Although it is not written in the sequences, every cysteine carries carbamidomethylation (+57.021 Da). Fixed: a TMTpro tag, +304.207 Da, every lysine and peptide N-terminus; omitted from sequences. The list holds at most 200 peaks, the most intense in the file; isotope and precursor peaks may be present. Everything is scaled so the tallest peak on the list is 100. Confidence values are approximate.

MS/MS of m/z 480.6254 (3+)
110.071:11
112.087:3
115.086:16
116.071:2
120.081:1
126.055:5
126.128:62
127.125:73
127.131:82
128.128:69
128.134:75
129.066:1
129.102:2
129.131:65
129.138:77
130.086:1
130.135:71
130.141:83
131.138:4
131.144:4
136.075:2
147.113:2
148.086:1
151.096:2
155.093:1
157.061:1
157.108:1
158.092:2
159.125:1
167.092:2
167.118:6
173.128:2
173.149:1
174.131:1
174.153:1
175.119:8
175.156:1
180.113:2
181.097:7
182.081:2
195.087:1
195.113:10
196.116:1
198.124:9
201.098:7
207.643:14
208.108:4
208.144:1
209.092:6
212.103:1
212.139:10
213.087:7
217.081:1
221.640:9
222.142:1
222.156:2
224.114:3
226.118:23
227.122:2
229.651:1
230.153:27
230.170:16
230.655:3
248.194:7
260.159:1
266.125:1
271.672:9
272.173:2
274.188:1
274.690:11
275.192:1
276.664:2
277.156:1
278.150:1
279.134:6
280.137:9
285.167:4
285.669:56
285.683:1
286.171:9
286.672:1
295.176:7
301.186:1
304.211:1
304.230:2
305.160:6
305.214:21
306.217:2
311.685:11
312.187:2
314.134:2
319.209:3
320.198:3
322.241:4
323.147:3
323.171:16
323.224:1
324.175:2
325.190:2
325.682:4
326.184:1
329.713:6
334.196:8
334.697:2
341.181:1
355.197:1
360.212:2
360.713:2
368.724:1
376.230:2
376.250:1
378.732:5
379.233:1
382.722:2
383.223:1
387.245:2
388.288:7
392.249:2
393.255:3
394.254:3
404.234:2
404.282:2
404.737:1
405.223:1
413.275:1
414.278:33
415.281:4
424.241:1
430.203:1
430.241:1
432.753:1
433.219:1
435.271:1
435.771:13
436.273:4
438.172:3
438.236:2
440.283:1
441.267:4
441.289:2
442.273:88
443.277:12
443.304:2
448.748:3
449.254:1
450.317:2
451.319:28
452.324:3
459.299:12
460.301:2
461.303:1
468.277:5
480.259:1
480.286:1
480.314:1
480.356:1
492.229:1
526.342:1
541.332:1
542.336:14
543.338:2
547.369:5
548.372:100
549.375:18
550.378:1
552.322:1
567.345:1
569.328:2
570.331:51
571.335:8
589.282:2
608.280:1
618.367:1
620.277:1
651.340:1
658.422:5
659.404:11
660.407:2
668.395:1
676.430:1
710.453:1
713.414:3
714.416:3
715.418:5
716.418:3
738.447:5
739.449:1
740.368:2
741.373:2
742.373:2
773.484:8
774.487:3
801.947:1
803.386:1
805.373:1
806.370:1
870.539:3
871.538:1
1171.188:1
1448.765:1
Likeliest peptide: HQPPQPK, probability 0.99
PTMs: only the fixed ones
Formula: C53[13C]14H108N14[15N]4O16
Calculated monoisotopic mass: 1438.8542 Da
Observed mass: 1438.854 Da
Residues whose order the peaks leave open: none
Assignments: 451.319 y1 | 548.372 y2 | 274.690 y2++ | 676.430 y3 | 773.484 y4 | 387.245 y4++ | 870.539 y5 | 435.771 y5++ | 442.273 b1 | 221.640 b1++ | 570.331 b2 | 285.669 b2++ | 334.196 b3++ | 382.722 b4++ | 658.422 y3-H2O | 659.404 y3-NH3 | 378.732 y4-NH3++ | 552.322 b2-H2O | 276.664 b2-H2O++ | 277.156 b2-NH3++ | 325.190 b3-H2O++ | 325.682 b3-NH3++ | 438.236 b5-NH3++ | 414.278 a1 | 542.336 a2 | 167.118 int. PP-CO | 195.113 int. PP | 198.124 int. QP-CO | 226.118 int. QP | 323.171 int. QPP | 110.071 imm H | 305.214 cleaved tag | 126.128 reporter | 127.125 reporter | 127.131 reporter | 128.128 reporter | 128.134 reporter | 129.131 reporter | 129.138 reporter | 130.135 reporter | 130.141 reporter | 131.138 reporter | 131.144 reporter | 196.116 int. PP iso1 | 222.142 b1++ iso1 | 227.122 int. QP iso1 | 275.192 y2++ iso1 | 286.171 b2++ iso1 | 286.672 b2++ iso2 | 306.217 cleaved tag iso1 | 324.175 int. QPP iso1 | 326.184 b3-NH3++ iso1 | 334.697 b3++ iso1 | 379.233 y4-NH3++ iso1 | 383.223 b4++ iso1 | 415.281 a1 iso1 | 436.273 y5++ iso1 | 443.277 b1 iso1 | 452.324 y1 iso1 | 543.338 a2 iso1 | 549.375 y2 iso1 | 550.378 y2 iso2 | 571.335 b2 iso1 | 660.407 y3-NH3 iso1 | 774.487 y4 iso1 | 871.538 y5 iso1

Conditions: The biological source of the sample is Homo sapiens. The digestion used trypsin. Mass spectrometer Orbitrap Exploris 480, fragmentation HCD.